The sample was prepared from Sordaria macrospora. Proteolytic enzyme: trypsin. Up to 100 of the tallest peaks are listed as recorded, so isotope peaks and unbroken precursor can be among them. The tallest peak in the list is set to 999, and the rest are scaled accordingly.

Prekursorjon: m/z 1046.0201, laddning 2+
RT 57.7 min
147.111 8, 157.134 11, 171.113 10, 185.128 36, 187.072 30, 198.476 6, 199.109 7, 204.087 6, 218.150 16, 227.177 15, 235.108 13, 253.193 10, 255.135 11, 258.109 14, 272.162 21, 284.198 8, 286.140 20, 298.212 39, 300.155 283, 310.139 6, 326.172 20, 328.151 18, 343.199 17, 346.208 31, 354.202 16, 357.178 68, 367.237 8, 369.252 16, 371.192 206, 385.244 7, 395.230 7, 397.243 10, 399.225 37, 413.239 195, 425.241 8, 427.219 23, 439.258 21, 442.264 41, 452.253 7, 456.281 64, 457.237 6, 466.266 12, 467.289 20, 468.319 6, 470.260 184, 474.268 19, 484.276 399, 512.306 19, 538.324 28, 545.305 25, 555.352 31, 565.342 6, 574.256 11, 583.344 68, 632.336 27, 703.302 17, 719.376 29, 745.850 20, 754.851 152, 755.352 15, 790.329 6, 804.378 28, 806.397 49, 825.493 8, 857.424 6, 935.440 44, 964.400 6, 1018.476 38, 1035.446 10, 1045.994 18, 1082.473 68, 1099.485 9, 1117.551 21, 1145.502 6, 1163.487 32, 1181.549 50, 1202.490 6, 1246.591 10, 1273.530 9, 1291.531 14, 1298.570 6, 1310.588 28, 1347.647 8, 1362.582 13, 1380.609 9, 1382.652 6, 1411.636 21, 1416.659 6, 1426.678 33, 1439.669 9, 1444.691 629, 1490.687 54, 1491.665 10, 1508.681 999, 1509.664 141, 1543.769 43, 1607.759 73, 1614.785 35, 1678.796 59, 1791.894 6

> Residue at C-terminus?
It is lysine (K).

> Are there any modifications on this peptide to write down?
Yes, the following: oxidation on M11.

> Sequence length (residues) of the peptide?
Length: 21 residues.

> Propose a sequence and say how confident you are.
DAIIAVPTEVM[Oxidation]ESSSAQGAAK [almost certain]

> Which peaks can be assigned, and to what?
147.111 = y1; 157.134 = AI-CO internal; 171.113 = AV internal; 185.128 = AI internal; 187.072 = b2; 199.109 = PT internal; 218.150 = y2; 227.177 = II internal; 272.162 = a3; 284.198 = IAV internal; 298.212 = AII internal; 300.155 = b3; 310.139 = PTE-H2O internal; 328.151 = PTE internal; 346.208 = y4; 369.252 = AIIA internal; 385.244 = a4; 395.230 = b4-H2O; 413.239 = b4; 427.219 = VPTE internal; 456.281 = a5; 457.237 = y5-NH3; 466.266 = b5-H2O; 474.268 = y5; 484.276 = b5; 545.305 = y6; 555.352 = a6; 565.342 = b6-H2O; 574.256 = PTEVM[Oxidation] internal; 583.344 = b6; 632.336 = y7; 719.376 = y8; 745.850 = y15-H2O²⁺; 754.851 = y15²⁺; 755.352 = y15²⁺ M+1; 804.378 = y16²⁺; 806.397 = y9; 935.440 = y10; 1018.476 = y11-CH4SO; 1082.473 = y11; 1117.551 = y12-CH4SO; 1181.549 = y12; 1246.591 = y13-CH4SO; 1310.588 = y13; 1411.636 = y14; 1444.691 = y15-CH4SO; 1490.687 = y15-H2O; 1491.665 = y15-NH3; 1508.681 = y15; 1607.759 = y16; 1678.796 = y17; 1791.894 = y18

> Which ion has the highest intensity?
The peak at m/z 1508.681 is assigned to y15, which represents the last 15 residues (PTEVMESSSAQGAAK), charge 1+.

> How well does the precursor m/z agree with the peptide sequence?
Against the calculated m/z of 1046.0174, the error is +2.6 ppm.